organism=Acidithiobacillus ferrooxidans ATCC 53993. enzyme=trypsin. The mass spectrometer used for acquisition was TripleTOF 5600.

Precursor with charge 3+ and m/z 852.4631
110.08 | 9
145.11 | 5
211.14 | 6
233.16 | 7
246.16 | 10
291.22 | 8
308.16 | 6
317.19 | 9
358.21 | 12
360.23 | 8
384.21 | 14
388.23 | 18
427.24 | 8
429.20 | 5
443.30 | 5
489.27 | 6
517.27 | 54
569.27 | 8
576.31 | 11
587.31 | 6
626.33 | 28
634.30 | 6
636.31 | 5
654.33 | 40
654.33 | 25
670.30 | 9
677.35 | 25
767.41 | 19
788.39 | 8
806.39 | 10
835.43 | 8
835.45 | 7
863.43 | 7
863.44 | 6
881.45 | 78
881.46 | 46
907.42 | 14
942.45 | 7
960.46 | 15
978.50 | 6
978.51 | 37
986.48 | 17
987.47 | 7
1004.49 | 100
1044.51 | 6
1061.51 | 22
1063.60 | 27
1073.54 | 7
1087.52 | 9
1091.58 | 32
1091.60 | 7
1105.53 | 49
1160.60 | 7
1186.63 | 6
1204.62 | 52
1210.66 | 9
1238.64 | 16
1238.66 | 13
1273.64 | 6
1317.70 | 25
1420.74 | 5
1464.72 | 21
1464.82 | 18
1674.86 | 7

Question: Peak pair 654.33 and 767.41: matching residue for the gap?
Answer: The gap is 113.08, which matches leucine or isoleucine (L/I), residue mass 113.08.

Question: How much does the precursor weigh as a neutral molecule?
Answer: Evaluating 3 × (m/z − 1.00728) gives 2554.367 Da.

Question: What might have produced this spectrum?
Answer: {"(+144.10)-TAAEHLNPLFIVTPTETGTTAAR": "probable"}

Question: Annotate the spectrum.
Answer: 1004.49 y10, 517.27 b4, 1204.62 y12, 1105.53 y11, 881.46 b7, 978.51 b8, 1063.60 a9, 1317.70 y13, 677.35 y7, 654.33 b5, 767.41 b6, 388.23 b3, 986.48 y10-H2O, 384.21 b6++, 1238.66 b10, 576.31 y6, 806.39 y8, 246.16 b1, 1210.66 a10, 317.19 b2, 1087.52 y11-H2O, 788.39 y8-H2O, 360.23 a3, 1091.60 b9, 987.47 y10-NH3, 863.44 b7-H2O, 429.20 internal TPTE, 636.31 b5-H2O

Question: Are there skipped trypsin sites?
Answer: No.

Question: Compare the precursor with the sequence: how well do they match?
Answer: The calculated m/z is 852.4577, so the error is +6.3 ppm.

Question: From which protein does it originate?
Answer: Pyruvate kinase (pyk, B7JBQ7), residues 365 to 387.